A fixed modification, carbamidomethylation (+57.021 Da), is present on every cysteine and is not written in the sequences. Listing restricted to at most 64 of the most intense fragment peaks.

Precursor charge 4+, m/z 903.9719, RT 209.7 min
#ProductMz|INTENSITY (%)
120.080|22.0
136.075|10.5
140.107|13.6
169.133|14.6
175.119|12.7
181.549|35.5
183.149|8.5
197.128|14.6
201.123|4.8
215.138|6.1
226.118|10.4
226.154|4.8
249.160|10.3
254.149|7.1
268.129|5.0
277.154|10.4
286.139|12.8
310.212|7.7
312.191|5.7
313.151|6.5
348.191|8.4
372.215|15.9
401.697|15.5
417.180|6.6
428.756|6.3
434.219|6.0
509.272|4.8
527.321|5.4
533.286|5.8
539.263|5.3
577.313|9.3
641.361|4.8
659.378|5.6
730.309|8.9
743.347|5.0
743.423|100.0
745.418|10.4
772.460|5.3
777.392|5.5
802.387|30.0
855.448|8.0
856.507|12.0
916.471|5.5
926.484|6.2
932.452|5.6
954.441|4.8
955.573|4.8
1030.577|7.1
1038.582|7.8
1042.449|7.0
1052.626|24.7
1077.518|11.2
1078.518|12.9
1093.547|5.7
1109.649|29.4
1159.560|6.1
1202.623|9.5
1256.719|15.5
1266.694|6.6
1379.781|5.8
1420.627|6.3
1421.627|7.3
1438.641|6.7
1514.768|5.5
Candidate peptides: {"YIAPTILTDVDPQSPVM[Oxidation]QEEIFGPVLPIVCVR": "90%"}
PTMs: oxidation on M17
Formula: C164H262N38O49S2
Monoisotopic mass: 3611.8619 Da
Error: -1.0 ppm
Cleavages seen: 15 of 31
Source protein: Aldehyde dehydrogenase, dimeric NADP-preferring (ALDH3A1, P30838)
Neutral mass: 3611.858 Da
Order not fixed by the main ion series: Y1-I2, P4-I6, T8-D11, P12-S14, P15-I21, P27-I28, C30-V31
Peaks accounted for: {"imm(F)": 120.080, "imm(Y)": 136.075, "int. PV-CO": 169.133, "y1": 175.119, "int. PV": 197.128, "int. TI": 215.138, "int. PQ": 226.118, "a2": 249.160, "int. GPV": 254.149, "b2": 277.154, "int. PVL": 310.212, "int. PTI": 312.191, "int. PQS": 313.151, "b3": 348.191, "y6++": 372.215, "y7++": 428.756, "y3": 434.219, "int. PQSPV": 509.272, "y4": 533.286, "b6-H2O": 641.361, "b6": 659.378, "int. PVM[Oxidation]QEE": 730.309, "y6": 743.423, "b7": 772.460, "y7": 856.507, "y8": 955.573, "y9": 1052.626, "y10": 1109.649, "b11": 1202.623, "y11": 1256.719, "b14": 1514.768}

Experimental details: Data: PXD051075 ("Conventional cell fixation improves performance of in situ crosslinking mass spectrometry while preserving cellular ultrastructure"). Species listed for the study: Escherichia coli and Homo sapiens. The sample: strain: A549; material: cells; treatment: no fixation; dose: 1 mM labeling reagent; time: 30 min labeling; medium: Ham's F-12K with 10% FBS. The digest was prepared with trypsin. MS2 spectra: HCD, acquired on Orbitrap Eclipse.